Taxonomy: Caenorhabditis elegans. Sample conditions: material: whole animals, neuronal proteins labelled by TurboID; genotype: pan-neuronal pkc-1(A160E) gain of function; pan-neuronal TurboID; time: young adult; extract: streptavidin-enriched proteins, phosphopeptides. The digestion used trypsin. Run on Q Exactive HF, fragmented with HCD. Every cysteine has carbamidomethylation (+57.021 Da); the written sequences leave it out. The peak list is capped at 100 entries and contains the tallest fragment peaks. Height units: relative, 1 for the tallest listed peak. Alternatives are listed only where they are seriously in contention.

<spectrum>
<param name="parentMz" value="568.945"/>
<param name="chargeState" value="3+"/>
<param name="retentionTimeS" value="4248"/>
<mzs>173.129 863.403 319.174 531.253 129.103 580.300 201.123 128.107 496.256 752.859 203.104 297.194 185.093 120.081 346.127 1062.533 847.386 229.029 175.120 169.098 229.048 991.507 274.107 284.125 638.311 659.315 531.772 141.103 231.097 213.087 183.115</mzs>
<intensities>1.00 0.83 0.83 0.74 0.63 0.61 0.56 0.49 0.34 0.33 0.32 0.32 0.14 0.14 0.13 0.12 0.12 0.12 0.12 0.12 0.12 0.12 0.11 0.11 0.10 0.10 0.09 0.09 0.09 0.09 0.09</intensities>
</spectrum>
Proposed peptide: VTTEDPAKGFQPDSGR
Assignment confidence: 99%
Other contenders: nothing close
Monoisotopic mass: 1703.8115 Da
Intensity explained: 82%
Cleavages seen: 9 of 15
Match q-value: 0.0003
Order not shown by the fragments: V1-T2, T3-D5, G9-F10, P12-D13, S14-G15
Fragment matches:
175.120,y1+
319.174,y3+
531.253,y5+
659.315,y6+
863.403,y8+
991.507,y9+
496.256,y9++
1062.533,y10+
531.772,y10++
580.300,y11++
752.859,y14++
201.123,b2+
183.115,b2-H2O+
173.129,a2+
141.103,internal-PA-CO
169.098,internal-PA
185.093,internal-DP-CO
203.104,internal-TT
213.087,internal-DP
231.097,internal-TE
284.125,internal-DPA
297.194,internal-PAK
346.127,internal-TED
120.081,imm. F